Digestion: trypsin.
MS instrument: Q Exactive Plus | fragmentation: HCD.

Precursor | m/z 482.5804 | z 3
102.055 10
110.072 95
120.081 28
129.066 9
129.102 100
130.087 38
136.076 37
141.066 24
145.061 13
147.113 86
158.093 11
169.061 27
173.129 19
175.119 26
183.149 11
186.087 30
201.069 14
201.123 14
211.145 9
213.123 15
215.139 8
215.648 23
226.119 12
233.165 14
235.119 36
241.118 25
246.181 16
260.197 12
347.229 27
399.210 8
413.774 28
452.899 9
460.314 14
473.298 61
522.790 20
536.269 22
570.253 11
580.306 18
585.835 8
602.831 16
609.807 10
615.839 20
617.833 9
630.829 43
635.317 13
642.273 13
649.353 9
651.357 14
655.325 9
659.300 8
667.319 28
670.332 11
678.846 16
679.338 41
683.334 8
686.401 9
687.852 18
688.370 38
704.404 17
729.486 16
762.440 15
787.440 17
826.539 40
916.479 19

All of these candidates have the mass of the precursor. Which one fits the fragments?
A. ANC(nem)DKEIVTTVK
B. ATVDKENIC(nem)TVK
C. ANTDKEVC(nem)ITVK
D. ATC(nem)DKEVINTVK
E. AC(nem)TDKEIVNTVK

C, sequence ANTDKEVC(nem)ITVK. Per candidate, the matched b and y ions number 6 for A, 5 for B, 13 for C, 4 for D and 4 for E.

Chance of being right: 99%
Fragment annotation: {"129.102": "y1-H2O", "147.113": "y1", "630.829": "y10²⁺", "679.338": "y11-NH3²⁺", "688.370": "y5", "130.087": "y1-NH3", "186.087": "b2", "169.061": "b2-NH3", "347.229": "y3", "522.790": "y8²⁺", "916.479": "y7", "687.852": "y11²⁺", "580.306": "y9²⁺", "787.440": "y6", "246.181": "y2", "678.846": "y11-H2O²⁺", "460.314": "y4", "642.273": "b6-NH3", "158.093": "a2", "102.055": "immonium E", "659.300": "b6"}